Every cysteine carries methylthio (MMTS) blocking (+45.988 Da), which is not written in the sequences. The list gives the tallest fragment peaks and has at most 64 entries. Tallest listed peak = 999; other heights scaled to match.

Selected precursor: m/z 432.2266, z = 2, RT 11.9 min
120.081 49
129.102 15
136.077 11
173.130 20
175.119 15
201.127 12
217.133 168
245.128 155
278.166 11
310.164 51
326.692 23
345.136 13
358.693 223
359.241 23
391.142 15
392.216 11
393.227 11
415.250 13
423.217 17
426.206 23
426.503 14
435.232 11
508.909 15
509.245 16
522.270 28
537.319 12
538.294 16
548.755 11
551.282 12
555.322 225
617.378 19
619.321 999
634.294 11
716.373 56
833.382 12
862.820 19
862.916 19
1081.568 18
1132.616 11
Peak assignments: 175.12 y(1) +R; 522.27 y(4) +SM(+15.99)L; 619.32 y(5) +P; 310.16 y(5)^2; 716.37 y(6) +P; 358.69 y(6)^2; 245.13 b(2) +FP; 555.32 y(5)-CH4SO; 278.17 y(5)-CH4SO^2; 326.69 y(6)-CH4SO^2; 217.13 a(2); 423.22 precursor-H2O^2; 120.08 imm F
Putative peptide: FPPSM(+15.99)LR, 99%
Modified residues: oxidation on M5
Molecular formula: C39H62N10O10S
Monoisotopic mass: 862.4371 Da
Precursor mass error: +1.8 ppm
Share of listed intensity explained: 84%
Backbone bonds with an ion: 4 of 6
Taxon: Trypanosoma brucei
Neutral mass: 862.439 Da
Order not shown by the fragments: S4-L6

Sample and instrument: The sample was taken from Trypanosoma brucei. Sample details: strain: procyclic form; material: cells; genotype: N-terminal BioID2 fusion of TbUnc119 (3HA-BioID2-TbUnc119), cumate-inducible; treatment: proximity biotinylation bait: TbUnc119; extract: streptavidin affinity-purified biotinylated proteins, on-bead trypsin digest. The digesting enzyme was trypsin. The instrument used was TripleTOF 5600.